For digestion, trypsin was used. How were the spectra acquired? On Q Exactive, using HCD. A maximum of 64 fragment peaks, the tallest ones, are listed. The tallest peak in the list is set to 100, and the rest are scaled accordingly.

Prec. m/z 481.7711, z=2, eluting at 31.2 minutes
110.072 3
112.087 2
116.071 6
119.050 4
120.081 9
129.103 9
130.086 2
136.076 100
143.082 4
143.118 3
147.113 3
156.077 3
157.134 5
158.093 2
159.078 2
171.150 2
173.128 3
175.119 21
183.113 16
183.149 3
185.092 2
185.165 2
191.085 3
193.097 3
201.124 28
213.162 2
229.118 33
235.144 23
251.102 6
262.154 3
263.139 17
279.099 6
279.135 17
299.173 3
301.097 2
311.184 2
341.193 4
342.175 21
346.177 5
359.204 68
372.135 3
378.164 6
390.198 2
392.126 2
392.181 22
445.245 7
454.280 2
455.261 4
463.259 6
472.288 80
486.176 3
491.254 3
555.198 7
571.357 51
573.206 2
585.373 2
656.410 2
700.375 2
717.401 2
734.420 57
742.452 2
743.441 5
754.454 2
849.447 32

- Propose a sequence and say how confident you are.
  LDYVIPSR - near certain

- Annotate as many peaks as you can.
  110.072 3 ?
112.087 2 imm R-NH3
116.071 6 ?
119.050 4 ?
120.081 9 ?
129.103 9 ?
130.086 2 ?
136.076 100 imm Y
143.082 4 ?
143.118 3 ?
147.113 3 ?
156.077 3 ?
157.134 5 ?
158.093 2 y1-NH3
159.078 2 ?
171.150 2 ?
173.128 3 ?
175.119 21 y1
183.113 16 ?
183.149 3 ?
185.092 2 int(PS)
185.165 2 int(VI-CO)
191.085 3 ?
193.097 3 ?
201.124 28 a2
213.162 2 int(VI)
229.118 33 b2
235.144 23 int(YV-CO)
251.102 6 int(DY-CO)
262.154 3 y2
263.139 17 int(YV)
279.099 6 int(DY)
279.135 17 ?
299.173 3 ?
301.097 2 ?
311.184 2 ?
341.193 4 y3-H2O
342.175 21 y3-NH3
346.177 5 ?
359.204 68 y3
372.135 3 ?
378.164 6 int(DYV)
390.198 2 ?
392.126 2 ?
392.181 22 b3
445.245 7 ?
454.280 2 y4-H2O
455.261 4 y4-NH3
463.259 6 a4
472.288 80 y4
486.176 3 ?
491.254 3 b4
555.198 7 ?
571.357 51 y5
573.206 2 ?
585.373 2 ?
656.410 2 ?
700.375 2 ?
717.401 2 ?
734.420 57 y6
742.452 2 ?
743.441 5 ?
754.454 2 ?
849.447 32 y7

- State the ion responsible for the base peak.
  The peak at m/z 136.076 comes from imm Y, that is, the immonium ion of tyrosine.

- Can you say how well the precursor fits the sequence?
  Error in ppm: +4.5 (calculated m/z 481.7689).